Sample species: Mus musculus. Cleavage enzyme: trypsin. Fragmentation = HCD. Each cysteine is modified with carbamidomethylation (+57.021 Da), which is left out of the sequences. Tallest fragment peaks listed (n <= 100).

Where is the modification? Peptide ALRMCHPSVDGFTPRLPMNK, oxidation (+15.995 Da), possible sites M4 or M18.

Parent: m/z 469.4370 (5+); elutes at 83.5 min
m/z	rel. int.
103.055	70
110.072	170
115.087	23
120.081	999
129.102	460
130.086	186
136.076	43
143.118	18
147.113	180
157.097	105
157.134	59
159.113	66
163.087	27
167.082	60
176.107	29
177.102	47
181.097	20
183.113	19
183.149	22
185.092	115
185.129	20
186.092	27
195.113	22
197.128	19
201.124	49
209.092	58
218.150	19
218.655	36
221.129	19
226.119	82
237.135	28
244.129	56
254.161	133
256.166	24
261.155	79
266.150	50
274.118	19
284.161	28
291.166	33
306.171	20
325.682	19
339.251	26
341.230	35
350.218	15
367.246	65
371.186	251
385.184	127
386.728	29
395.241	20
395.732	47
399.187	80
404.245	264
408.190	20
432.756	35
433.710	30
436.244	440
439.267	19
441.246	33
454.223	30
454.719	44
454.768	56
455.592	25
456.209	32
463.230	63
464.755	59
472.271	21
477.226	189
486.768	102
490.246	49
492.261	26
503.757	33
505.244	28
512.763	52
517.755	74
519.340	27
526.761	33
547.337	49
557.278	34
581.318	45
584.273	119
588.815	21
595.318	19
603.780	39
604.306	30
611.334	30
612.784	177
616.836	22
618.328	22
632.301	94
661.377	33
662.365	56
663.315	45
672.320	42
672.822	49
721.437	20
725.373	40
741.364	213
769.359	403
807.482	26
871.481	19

What is seen for y7++ at 436.244, b8++ at 477.226 and b6 at 769.359 fits M18 and does not fit M4. The modification is placed on M18, which gives ALRMCHPSVDGFTPRLPM(ox)NK.

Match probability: 99%
Annotation: immonium H at 110.072 | immonium F at 120.081 | y1-H2O at 129.102 | y1-NH3 at 130.086 | y1 at 147.113 | internal PS-CO at 157.097 | a2 at 157.134 | internal PS-H2O at 167.082 | internal PS at 185.092 | b2 at 185.129 | y2-NH3 at 244.129 | internal PR at 254.161 | y2 at 261.155 | internal PSV-H2O at 266.150 | internal PSV at 284.161 | y7+++ at 291.166 | b3 at 341.230 | internal PRL at 367.246 | b6++ at 385.184 | internal PSVD at 399.187 | y7-CH4SO++ at 404.245 | y3 at 408.190 | b7++ at 433.710 | y7++ at 436.244 | y4-CH4SO at 441.246 | y8-CH4SO++ at 454.768 | internal PSVDG at 456.209 | b4 at 472.271 | b8++ at 477.226 | y8++ at 486.768 | y4 at 505.244 | b9-H2O++ at 517.755 | b9++ at 526.761 | b10++ at 584.273 | y10++ at 588.815 | b11-H2O++ at 603.780 | a5 at 604.306 | internal PRLPM(ox) at 611.334 | b11++ at 612.784 | y5 at 618.328 | b5 at 632.301 | internal PRLPM(ox)N at 725.373 | a6 at 741.364 | b6 at 769.359 | y7-CH4SO at 807.482 | y7 at 871.481